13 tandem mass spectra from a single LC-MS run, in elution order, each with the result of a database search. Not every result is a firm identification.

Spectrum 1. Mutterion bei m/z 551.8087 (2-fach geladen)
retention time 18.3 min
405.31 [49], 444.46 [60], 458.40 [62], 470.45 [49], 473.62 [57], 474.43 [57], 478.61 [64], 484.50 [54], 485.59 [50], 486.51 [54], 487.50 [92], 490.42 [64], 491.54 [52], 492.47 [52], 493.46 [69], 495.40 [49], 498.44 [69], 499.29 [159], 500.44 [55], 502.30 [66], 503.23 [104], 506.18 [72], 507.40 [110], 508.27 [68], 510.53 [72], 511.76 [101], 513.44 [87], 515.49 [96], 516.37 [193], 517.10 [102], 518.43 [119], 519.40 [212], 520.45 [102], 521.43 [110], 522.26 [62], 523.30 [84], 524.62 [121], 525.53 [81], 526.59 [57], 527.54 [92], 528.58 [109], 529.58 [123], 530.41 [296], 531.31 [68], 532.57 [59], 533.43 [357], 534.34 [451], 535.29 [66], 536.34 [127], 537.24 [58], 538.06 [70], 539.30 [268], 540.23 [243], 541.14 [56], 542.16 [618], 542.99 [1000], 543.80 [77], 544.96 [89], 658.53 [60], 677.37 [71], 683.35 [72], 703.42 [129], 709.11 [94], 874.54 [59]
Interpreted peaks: -
Match: no reliable match

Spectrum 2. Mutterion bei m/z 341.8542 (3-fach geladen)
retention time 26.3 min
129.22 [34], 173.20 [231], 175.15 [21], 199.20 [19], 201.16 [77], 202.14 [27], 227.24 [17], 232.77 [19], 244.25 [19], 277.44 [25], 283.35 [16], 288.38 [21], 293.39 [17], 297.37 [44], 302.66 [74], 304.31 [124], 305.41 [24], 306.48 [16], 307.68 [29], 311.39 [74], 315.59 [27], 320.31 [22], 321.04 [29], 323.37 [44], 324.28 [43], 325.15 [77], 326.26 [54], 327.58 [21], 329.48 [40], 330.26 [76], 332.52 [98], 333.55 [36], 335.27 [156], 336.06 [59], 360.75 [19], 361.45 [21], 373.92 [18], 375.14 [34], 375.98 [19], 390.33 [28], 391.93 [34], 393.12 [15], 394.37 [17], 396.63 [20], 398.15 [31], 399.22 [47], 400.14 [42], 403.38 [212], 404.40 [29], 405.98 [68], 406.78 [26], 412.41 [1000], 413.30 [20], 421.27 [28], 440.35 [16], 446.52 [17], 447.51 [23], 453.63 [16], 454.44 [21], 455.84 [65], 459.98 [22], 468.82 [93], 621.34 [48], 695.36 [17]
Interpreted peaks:
173.20 → a2
175.15 → y1
201.16 → b2
304.31 → y2
329.48 → b3
403.38 → y3
404.40 → y3 isotope
412.41 → y6^2
468.82 → y7^2
621.34 → b5
Match: SIKYEVER - 85%; else none of these - 15%

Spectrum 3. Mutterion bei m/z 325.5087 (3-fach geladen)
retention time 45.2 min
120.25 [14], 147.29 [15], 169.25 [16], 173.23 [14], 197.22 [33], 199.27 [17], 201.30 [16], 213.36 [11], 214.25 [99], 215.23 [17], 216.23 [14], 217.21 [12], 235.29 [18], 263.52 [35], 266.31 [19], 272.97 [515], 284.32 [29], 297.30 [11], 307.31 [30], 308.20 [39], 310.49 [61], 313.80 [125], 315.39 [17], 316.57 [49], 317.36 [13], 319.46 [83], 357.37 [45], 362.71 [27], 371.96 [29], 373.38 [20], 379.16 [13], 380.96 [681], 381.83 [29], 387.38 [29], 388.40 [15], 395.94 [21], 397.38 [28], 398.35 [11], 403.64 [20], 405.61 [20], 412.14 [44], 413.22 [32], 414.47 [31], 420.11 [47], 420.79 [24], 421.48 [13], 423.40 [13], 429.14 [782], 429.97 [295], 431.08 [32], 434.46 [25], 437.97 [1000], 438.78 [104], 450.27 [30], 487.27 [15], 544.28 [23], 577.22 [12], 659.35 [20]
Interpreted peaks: -
Match: no confident match

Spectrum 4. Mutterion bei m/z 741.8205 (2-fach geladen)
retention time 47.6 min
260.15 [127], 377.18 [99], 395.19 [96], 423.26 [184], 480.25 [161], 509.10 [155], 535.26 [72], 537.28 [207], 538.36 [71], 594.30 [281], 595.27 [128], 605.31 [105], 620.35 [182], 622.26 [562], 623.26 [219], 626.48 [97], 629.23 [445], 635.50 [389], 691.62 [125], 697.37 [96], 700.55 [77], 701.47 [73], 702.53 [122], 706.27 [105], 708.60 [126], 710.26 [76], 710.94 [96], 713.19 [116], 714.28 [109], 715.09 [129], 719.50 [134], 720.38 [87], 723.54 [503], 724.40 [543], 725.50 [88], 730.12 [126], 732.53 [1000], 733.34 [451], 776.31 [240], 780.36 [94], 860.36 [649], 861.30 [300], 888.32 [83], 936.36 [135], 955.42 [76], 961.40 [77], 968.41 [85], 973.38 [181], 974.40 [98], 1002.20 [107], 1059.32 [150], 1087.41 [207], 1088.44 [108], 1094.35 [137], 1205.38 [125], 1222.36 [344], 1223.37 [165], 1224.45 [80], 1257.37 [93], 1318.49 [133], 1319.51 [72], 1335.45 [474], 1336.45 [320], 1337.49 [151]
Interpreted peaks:
605.31 → b5-H2O
732.53 → precursor-H2O^2
860.36 → y8
861.30 → y8 isotope
961.40 → y9
973.38 → b9-H2O
974.40 → b9-H2O isotope
1222.36 → b11
1223.37 → b11 isotope
1318.49 → b12-H2O
Match: C(cam)METTPSLAC(cam)ANK - 45%; else none of these - 55%

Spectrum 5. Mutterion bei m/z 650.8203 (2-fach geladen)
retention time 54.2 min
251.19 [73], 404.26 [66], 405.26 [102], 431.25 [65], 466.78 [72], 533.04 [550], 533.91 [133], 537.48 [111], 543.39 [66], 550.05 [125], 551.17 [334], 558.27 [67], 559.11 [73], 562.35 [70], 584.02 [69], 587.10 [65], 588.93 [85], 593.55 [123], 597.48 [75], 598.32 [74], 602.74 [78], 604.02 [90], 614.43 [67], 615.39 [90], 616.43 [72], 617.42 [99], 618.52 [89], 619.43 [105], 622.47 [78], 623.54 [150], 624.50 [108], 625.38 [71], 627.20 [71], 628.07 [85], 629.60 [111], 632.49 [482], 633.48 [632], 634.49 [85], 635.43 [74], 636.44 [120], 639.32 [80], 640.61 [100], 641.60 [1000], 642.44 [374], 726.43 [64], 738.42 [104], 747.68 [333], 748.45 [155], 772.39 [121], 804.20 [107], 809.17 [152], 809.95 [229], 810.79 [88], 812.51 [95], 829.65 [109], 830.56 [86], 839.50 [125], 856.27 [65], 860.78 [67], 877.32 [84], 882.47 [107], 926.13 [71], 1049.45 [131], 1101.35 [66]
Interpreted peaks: -
Match: not identified

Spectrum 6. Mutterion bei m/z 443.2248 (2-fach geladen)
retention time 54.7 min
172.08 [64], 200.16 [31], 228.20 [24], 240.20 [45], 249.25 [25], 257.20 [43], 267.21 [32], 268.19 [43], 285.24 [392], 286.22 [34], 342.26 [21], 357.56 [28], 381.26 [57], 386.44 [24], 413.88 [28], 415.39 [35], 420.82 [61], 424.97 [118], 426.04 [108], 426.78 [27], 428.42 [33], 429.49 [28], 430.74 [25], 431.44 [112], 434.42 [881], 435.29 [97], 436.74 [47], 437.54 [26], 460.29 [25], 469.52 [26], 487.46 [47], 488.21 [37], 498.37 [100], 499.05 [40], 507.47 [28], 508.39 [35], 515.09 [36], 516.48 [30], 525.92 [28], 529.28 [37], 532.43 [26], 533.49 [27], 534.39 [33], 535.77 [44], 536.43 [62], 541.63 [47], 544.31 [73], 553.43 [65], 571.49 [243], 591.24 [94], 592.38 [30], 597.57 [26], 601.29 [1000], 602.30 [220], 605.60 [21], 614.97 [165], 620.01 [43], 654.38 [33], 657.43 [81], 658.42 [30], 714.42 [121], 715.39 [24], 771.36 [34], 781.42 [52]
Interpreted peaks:
200.16 → a2
228.20 → b2
434.42 → precursor-H2O^2
498.37 → b5-NH3
571.49 → y5
771.36 → y7
Match: NISAEHSK - 40%; else none of these - 60%

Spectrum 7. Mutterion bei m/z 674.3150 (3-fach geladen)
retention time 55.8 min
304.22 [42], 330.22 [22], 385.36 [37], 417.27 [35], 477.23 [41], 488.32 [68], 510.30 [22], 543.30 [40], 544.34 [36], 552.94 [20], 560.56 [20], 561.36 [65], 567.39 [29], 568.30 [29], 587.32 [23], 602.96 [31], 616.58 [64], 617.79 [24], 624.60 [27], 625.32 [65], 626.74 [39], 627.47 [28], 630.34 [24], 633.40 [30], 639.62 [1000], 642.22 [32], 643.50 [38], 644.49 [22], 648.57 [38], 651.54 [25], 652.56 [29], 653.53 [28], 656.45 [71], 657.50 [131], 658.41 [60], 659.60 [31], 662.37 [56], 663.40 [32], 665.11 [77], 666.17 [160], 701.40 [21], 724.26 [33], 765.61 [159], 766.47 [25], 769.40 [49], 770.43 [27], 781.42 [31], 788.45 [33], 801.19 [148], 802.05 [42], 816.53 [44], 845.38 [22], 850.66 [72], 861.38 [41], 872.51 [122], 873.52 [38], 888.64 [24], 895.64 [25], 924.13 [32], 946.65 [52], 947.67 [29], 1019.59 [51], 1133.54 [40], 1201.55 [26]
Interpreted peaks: -
Match: unassigned

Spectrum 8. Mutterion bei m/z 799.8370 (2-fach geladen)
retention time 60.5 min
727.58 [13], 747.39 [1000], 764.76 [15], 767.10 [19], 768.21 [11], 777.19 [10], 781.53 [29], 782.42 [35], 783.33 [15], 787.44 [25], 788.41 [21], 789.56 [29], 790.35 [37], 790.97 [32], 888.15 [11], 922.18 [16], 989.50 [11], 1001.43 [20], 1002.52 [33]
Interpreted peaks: -
Match: no reliable match

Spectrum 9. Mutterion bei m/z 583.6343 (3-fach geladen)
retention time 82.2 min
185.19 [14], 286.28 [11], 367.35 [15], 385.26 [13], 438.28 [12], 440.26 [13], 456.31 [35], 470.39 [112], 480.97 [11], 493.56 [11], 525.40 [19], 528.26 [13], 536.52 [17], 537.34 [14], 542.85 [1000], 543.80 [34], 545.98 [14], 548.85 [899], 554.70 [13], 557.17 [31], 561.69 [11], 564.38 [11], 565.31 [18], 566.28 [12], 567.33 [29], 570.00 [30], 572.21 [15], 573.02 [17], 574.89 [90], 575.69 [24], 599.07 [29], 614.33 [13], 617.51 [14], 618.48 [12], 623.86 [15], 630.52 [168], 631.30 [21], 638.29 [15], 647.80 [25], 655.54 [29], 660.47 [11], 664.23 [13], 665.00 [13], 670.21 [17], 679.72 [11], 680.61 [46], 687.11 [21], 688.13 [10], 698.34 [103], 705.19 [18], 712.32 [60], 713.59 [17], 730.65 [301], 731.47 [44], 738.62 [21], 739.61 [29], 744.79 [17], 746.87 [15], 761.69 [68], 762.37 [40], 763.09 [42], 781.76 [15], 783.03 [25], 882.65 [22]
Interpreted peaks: -
Match: not identified

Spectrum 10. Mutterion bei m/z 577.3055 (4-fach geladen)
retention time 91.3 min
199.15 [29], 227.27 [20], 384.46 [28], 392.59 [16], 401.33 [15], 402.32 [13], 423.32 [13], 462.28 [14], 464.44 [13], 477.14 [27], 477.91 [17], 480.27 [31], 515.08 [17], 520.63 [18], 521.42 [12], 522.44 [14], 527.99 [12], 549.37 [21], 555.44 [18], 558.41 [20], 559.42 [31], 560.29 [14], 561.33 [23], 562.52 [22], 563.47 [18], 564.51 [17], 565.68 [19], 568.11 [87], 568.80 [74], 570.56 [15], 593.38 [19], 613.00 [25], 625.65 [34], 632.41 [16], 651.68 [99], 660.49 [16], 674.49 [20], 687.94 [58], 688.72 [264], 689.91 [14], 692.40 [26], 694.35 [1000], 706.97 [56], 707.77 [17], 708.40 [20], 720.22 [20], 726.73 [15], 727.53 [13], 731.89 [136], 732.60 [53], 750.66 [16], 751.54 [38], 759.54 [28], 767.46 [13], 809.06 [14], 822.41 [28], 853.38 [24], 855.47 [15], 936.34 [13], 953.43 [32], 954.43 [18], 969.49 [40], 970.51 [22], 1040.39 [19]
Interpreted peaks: -
Match: no confident match

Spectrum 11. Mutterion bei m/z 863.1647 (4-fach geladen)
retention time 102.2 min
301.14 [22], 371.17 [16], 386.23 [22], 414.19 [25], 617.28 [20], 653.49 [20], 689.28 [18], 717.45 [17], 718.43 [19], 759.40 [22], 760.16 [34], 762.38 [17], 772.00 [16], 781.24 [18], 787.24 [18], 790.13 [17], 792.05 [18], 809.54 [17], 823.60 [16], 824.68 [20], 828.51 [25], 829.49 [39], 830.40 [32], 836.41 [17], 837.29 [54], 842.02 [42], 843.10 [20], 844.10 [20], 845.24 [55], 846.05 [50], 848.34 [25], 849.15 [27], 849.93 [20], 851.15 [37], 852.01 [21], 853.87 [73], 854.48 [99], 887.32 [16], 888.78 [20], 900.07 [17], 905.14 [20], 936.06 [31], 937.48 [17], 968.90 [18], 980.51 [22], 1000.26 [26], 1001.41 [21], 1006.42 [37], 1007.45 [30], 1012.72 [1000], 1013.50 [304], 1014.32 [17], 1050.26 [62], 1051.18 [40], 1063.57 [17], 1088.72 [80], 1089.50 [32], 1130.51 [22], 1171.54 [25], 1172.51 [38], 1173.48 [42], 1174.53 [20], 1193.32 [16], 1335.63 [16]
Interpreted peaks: -
Match: none found

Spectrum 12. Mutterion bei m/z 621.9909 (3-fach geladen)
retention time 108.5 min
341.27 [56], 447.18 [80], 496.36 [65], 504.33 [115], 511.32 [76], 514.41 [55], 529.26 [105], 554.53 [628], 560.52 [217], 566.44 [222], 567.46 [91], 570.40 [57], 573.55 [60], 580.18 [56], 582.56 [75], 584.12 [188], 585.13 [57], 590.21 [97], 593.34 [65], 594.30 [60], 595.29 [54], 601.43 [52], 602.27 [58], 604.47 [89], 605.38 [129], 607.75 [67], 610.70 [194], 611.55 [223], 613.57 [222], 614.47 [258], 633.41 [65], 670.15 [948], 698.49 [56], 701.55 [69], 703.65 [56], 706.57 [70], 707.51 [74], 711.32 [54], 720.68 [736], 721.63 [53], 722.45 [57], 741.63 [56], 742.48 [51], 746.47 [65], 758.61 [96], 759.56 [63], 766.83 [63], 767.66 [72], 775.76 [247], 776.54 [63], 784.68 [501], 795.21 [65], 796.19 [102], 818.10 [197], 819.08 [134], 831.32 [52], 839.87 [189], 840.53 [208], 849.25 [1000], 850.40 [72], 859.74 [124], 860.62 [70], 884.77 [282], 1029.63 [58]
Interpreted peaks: -
Match: no reliable match

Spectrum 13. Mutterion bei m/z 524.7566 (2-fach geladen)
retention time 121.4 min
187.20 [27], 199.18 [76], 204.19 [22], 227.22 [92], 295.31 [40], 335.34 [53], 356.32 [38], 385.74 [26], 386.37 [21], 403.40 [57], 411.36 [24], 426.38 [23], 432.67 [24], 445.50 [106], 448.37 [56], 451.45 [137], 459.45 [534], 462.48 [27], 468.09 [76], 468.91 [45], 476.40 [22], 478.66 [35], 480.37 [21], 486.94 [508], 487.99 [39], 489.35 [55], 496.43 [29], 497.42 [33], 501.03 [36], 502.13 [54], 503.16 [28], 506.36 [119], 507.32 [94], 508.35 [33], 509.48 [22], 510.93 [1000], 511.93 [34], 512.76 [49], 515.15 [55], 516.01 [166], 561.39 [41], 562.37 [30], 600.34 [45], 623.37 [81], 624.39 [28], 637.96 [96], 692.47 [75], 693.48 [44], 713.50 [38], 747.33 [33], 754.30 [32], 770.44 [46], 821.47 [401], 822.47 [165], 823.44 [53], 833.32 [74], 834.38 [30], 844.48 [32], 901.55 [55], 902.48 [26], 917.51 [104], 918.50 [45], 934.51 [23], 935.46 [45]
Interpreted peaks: -
Match: unknown

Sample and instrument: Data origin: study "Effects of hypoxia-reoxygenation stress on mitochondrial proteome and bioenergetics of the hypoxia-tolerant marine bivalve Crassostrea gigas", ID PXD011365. Sample origin: Magallana gigas. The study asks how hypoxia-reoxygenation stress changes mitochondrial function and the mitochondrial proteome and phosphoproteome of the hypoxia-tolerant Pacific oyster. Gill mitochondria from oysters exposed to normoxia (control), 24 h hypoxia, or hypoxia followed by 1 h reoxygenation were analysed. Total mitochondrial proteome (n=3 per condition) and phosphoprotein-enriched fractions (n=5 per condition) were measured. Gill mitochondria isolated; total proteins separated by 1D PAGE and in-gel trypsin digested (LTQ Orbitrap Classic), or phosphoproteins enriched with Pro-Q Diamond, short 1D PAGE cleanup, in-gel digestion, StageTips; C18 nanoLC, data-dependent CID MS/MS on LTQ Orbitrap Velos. Sample details: material: gill mitochondria; extract: phosphoprotein-enriched mitochondrial proteins. Peptides were produced with trypsin as the protease. Ion dissociation was performed by CID. Fragment tolerance: 0.5 m/z.